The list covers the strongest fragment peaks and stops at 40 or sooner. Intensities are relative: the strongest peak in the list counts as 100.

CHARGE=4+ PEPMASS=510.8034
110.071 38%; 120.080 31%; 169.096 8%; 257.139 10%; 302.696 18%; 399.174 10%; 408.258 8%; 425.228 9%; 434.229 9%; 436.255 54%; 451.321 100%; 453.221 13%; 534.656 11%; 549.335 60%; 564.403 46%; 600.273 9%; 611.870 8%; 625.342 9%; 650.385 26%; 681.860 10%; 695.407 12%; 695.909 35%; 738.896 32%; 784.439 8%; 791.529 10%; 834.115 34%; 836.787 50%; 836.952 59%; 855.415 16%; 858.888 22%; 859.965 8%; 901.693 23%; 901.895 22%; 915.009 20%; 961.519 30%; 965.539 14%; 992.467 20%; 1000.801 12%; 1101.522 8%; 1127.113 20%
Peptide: [+304.2071]-MLTPAFHFNILK[+304.2071] [0.99]
Elemental formula: C85[13C]14H156N18[15N]4O21S | Calculated monoisotopic mass: 2039.1887 Da | Precursor error: -2.1 ppm | Cleavages seen: 8 of 11 | Measured neutral mass: 2039.184 Da | Order taken from the database: P4-A5, H7-F8, N9-I10
Peak annotations:
ion	m/z
imm. H	110.071
imm. F	120.080
internal PA	169.096
internal HFN	399.174
a1	408.258
b1	436.255
y1	451.321
internal PAFH	453.221
b2	549.335
y2	564.403
y7^2	611.870
b8^2	625.342
b3	650.385
y9^2	695.909
b10^2	738.896
y4	791.529
b6	965.539

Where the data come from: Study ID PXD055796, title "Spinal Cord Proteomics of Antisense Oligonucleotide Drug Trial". This sample is of Homo sapiens origin. Recorded for this sample: run type: fraction series; material: spinal cord tissue; extract: high-pH reversed-phase peptide fraction; fraction: 60. Digested with trypsin. Fragmentation was carried out by HCD, with Orbitrap Astral as the instrument.